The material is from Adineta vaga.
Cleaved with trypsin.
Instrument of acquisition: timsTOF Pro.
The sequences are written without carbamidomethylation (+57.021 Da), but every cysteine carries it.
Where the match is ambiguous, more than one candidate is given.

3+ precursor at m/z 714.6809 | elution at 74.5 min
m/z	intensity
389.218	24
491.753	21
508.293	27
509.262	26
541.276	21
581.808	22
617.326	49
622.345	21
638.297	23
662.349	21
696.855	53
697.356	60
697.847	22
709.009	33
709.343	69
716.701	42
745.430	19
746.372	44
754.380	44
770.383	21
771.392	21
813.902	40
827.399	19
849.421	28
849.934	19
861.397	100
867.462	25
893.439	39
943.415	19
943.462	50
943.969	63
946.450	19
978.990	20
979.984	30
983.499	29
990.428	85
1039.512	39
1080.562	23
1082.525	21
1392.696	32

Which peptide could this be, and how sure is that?
SYIKDFLN[Deamidated]GLEDEDIDVR
How sure: high, 98%
Runners-up: n/a

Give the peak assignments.
ion	m/z
y3	389.22
b8++	491.75
y5	617.33
y11++	638.30
prec-NH3+++	709.01
prec-NH3+++ iso1	709.34
y6	746.37
b6	754.38
y7	861.40
b7	867.46
y8	990.43
b9	1039.51